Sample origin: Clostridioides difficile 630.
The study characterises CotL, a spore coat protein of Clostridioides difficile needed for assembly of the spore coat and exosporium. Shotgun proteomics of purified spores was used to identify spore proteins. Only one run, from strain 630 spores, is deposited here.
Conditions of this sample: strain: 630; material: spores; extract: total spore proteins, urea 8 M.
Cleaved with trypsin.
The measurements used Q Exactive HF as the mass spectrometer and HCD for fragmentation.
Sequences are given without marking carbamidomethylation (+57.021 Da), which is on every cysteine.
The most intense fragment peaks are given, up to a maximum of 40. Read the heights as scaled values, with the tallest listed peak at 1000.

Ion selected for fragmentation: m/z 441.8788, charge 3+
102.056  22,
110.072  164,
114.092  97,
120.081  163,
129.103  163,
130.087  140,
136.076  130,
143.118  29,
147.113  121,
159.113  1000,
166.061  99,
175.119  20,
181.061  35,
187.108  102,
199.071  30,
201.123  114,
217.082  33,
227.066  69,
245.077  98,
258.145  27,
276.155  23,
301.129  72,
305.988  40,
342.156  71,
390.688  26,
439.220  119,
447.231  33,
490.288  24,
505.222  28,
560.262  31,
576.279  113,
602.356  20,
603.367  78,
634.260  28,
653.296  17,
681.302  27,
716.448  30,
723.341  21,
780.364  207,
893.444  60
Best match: SVEDLGFHYEK
ID confidence: 0.99
Theoretical neutral mass: 1322.6143 Da
Intensity explained: 80%
Bond coverage: 8 of 10
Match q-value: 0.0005
Neutral mass: 1322.615 Da
Annotated peaks:
102.056,E immonium
110.072,H immonium
120.081,F immonium
129.103,y1-H2O+
130.087,y1-NH3+
136.076,Y immonium
147.113,y1+
159.113,a2+
187.108,b2+
217.082,ED-CO internal
227.066,ED-H2O internal
245.077,ED internal
258.145,y2-H2O+
276.155,y2+
301.129,HY internal
342.156,GFH internal
390.688,y6++
439.220,y3+
447.231,y7++
505.222,GFHY internal
560.262,y9-H2O++
576.279,y4+
723.341,y5+
780.364,y6+